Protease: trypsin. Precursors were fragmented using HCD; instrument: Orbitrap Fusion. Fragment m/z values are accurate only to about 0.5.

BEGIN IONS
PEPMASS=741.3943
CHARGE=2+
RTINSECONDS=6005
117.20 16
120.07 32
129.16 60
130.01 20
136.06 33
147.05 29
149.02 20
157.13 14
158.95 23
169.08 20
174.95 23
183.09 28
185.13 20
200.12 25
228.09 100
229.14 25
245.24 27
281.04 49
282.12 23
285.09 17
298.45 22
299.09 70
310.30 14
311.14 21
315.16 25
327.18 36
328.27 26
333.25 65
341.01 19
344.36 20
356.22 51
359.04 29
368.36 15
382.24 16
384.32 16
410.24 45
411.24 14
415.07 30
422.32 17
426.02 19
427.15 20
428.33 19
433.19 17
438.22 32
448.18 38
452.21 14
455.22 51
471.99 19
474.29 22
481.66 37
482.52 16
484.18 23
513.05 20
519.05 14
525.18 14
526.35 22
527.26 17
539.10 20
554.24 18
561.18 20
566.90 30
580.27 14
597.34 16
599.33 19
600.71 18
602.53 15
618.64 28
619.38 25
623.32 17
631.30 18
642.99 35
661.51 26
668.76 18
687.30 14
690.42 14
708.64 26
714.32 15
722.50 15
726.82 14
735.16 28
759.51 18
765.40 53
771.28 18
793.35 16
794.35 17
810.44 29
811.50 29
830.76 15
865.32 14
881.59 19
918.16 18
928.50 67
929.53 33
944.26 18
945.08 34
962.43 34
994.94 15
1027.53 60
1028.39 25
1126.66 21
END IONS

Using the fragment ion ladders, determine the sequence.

The 2+ precursor at m/z 741.3943 corresponds to a neutral mass of 1480.774 Da.

Series: y; read from: C-terminus; start: water plus a proton (19.018):
y1 147.05: +128.03 = K/Q
y2 333.25: +186.20 = W
y3 448.18: +114.93 = D
y4 561.18: +113.00 = L/I
y6 765.40: +204.22 = a gap that may be F + G, or G + M(+15.99) (this step gives no order)
y7 928.50: +163.10 = Y
y8 1027.53: +99.03 = V
y9 1126.66: +99.13 = V
From the final y ion to the full peptide (MH+): 355.12 = an unresolved gap

The b ladder begins at 1.007 (a proton) and is read from the N-terminus:
b? 228.09: +227.08 = a gap that may be A + R, or K/Q + V, or L/I + N (this step gives no order)
b? 356.22: +128.13 = K/Q
b? 455.22: +99.00 = V
b? 554.24: +99.02 = V

Sequence with mass gaps: [gap 227.08](K/Q)VVY[gap 204.22]LDW(K/Q). L stands for leucine or isoleucine, which have the same mass.

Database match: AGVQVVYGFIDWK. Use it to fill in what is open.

The gap of 227.08 is AGV, calculated 227.127.
The gap of 204.22 is GF, calculated 204.090.
Calculated mass 1480.771 Da; observed 1480.774 Da.

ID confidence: 99%
Annotation: y1 = 147.05, y2 = 333.25, y3 = 448.18, y4 = 561.18, y6 = 765.40, y7 = 928.50, y8 = 1027.53, y9 = 1126.66, b3 = 228.09, b4 = 356.22, b5 = 455.22, b6 = 554.24, y2-H2O = 315.16, y5-H2O = 690.42, b5-NH3 = 438.22, a3 = 200.12, b2 or y1-H2O = 129.16, imm(F) = 120.07, imm(Y) = 136.06, y7 13C = 929.53, y8 13C = 1028.39